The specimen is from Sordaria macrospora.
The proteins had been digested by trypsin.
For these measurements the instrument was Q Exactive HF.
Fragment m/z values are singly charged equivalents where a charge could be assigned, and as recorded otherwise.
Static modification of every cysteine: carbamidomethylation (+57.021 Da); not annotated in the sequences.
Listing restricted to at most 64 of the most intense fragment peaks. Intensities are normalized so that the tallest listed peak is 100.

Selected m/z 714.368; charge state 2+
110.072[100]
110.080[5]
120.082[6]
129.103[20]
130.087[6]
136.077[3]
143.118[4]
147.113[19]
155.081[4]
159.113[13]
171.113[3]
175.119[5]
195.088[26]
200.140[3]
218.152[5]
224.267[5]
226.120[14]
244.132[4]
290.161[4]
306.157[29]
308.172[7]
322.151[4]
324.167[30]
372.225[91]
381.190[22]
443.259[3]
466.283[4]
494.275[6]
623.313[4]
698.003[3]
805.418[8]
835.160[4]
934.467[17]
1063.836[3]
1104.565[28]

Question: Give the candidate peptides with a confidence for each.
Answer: {"SVHGIEGAFSAPGAK": "99%"}

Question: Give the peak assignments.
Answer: 110.072 is immonium H, 372.225 is y4, 324.167 is b3, 306.157 is b3-H2O, 1104.565 is y12, 195.088 is internal HG, 381.190 is b4, 129.103 is y1-H2O, 147.113 is y1, 934.467 is y10, 226.120 is internal APG, 159.113 is a2, 805.418 is y9, 308.172 is internal HGI, 494.275 is b5, 130.087 is y1-NH3, 120.082 is immonium F, 218.152 is y2, 155.081 is internal PG, 623.313 is b6, 143.118 is internal GI-CO, 200.140 is y2-H2O, 171.113 is internal GI, 443.259 is y5